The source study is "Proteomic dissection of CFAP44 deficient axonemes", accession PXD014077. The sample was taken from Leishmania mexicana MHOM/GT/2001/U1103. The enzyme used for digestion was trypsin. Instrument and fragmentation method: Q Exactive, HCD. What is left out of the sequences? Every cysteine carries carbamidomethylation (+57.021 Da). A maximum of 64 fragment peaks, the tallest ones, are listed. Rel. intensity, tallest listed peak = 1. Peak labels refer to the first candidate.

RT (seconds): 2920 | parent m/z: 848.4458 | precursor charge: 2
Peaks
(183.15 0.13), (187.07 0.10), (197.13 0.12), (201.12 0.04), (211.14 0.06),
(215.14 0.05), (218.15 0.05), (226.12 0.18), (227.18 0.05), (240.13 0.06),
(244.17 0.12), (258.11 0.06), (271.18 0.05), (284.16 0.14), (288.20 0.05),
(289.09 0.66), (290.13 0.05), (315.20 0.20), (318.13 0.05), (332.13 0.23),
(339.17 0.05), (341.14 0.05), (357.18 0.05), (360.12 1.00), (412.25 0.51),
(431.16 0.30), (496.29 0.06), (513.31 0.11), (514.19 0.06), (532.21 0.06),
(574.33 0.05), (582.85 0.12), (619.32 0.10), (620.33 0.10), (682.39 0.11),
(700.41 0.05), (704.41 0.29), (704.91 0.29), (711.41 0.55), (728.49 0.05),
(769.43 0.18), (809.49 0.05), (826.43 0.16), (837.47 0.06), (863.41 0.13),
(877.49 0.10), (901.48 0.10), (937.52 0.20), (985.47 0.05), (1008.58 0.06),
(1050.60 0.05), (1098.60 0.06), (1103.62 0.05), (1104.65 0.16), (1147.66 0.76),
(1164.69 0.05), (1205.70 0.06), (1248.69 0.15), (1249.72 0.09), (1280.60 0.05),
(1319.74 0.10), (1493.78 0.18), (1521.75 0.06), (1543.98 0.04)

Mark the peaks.
183.15 = int. PL-CO | 187.07 = int. DA | 201.12 = int. LS | 211.14 = int. PL | 226.12 = int. PQ | 258.11 = int. DAA | 271.18 = y2-NH3 | 288.20 = y2 | 289.09 = b2 | 332.13 = a3 | 360.12 = b3 | 431.16 = b4 | 496.29 = y4-NH3 | 513.31 = y4 | 514.19 = b5-H2O | 532.21 = b5 | 574.33 = y10-NH3++ | 582.85 = y10++ | 704.41 = y13++ | 704.91 = y13++ isotope | 711.41 = y6 | 937.52 = y8-NH3 | 1050.60 = y9-NH3 | 1147.66 = y10-NH3 | 1164.69 = y10 | 1248.69 = y11-NH3 | 1319.74 = y12-NH3

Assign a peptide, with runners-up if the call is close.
{"[Acetyl]-MDAATPLSRPTPQLR": "99%"}

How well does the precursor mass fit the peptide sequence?
We calculate m/z 848.4460, so the error is -0.2 ppm.